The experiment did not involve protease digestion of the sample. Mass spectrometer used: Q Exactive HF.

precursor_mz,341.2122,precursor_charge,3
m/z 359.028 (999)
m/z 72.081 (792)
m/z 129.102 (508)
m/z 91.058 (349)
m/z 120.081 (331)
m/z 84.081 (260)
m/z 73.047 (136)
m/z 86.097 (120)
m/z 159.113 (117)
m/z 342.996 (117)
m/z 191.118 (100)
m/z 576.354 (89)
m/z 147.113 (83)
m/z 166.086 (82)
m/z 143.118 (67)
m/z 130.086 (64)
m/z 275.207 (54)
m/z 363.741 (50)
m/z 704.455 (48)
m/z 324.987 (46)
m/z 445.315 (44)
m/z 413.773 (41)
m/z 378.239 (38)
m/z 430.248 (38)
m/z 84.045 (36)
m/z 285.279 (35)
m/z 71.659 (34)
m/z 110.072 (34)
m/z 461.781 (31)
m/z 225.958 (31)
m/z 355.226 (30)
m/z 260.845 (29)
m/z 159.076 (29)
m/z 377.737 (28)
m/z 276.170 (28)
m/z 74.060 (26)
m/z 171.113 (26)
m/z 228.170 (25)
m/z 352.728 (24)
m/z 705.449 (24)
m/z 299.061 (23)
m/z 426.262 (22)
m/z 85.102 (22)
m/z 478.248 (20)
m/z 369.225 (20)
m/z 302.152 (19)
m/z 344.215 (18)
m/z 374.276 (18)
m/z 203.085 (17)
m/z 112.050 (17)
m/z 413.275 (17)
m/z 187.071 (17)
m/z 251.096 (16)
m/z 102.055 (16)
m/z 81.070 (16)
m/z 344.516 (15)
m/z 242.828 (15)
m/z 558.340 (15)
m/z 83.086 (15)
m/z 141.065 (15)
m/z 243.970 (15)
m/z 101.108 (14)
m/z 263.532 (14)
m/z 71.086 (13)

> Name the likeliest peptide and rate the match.
VAFKMAVKK 99%

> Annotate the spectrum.
| m/z | ion |
|---|---|
| 72.081 | Imm-V |
| 74.060 | y1²⁺ |
| 84.081 | Imm-K-NH3 |
| 101.108 | Imm-K |
| 120.081 | Imm-F |
| 129.102 | y1-H2O |
| 130.086 | y1-NH3 |
| 143.118 | a2 |
| 147.113 | y1 |
| 171.113 | b2 |
| 275.207 | y2 |
| 302.152 | int. MAV |
| 344.215 | y6-NH3²⁺ |
| 352.728 | y6²⁺ |
| 374.276 | y3 |
| 426.262 | y7²⁺ |
| 430.248 | int. KMAV |
| 445.315 | y4 |
| 461.781 | y8²⁺ |
| 478.248 | int. AFKM |
| 576.354 | y5 |
| 704.455 | y6 |

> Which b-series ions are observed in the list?
b2.

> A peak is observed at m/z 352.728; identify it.
At m/z 352.728: y6²⁺, corresponding to the last 6 residues (KMAVKK), charge 2+.

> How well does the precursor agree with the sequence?
Calc. m/z 341.2124, error -0.6 ppm.

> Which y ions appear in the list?
y1, y2, y3, y4, y5, y6, y7 and y8.